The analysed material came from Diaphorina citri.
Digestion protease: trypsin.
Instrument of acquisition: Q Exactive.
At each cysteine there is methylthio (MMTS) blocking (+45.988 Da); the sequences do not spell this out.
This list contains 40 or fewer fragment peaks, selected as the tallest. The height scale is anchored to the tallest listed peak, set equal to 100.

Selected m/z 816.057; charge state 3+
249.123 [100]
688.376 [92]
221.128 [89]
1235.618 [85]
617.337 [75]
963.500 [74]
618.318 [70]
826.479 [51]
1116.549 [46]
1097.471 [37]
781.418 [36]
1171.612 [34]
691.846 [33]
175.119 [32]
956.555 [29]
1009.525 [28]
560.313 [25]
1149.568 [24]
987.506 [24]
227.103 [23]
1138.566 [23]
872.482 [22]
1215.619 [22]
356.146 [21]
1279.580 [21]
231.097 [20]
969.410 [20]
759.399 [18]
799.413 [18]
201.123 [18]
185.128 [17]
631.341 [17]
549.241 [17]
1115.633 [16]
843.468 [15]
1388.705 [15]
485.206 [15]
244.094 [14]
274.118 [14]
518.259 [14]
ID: LNHTMN[Deamidated]EQQISWFQAGSALNR [uncertain]; or LN[Deamidated]HTMNEQQISWFQAGSALNR [uncertain]
From protein: Aconitate hydratase, mitochondrial (LOC103510188, A0A3Q0IZI1) | Precursor neutral mass: 2445.149 Da
Identified fragments under the best match:
* 175.119 = y1
* 485.206 = b8++
* 549.241 = b9++
* 560.313 = y5
* 617.337 = y6
* 688.376 = y7
* 799.413 = y8-NH3
* 963.500 = y9
* 969.410 = b8
* 1097.471 = b9
* 1149.568 = y10
* 1279.580 = b11-H2O